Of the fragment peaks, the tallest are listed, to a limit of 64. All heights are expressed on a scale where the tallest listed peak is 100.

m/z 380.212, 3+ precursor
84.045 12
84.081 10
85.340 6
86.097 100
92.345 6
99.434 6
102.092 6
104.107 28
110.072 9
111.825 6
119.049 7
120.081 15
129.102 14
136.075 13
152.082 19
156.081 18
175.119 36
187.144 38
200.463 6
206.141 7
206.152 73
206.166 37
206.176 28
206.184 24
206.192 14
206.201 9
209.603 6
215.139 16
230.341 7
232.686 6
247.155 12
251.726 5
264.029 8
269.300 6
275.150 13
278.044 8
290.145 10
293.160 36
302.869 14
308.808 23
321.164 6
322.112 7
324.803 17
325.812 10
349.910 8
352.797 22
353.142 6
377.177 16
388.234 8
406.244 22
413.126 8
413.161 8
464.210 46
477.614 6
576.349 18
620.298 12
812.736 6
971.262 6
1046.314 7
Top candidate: (+42.01)-HLIIGVSSDR
Estimated confidence: likely
Other contenders: none in contention
Precursor neutral mass: 1137.614 Da
Peak labels: imm(L/I) 86.10; imm(H) 110.07; a1+ 152.08; y1+ 175.12; b2-H2O+ 275.15; y2+ 290.15; b2+ 293.16; y3+ 377.18; b3-H2O+ 388.23; b3+ 406.24; y4+ 464.21; b5+ 576.35; y6+ 620.30

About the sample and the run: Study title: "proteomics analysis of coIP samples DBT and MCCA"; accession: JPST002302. Derived from Mus musculus. The sample: genotype: wild type; treatment: IgG control pull-down. Protease: trypsin. Instrument: Q Exactive (fragmentation by HCD).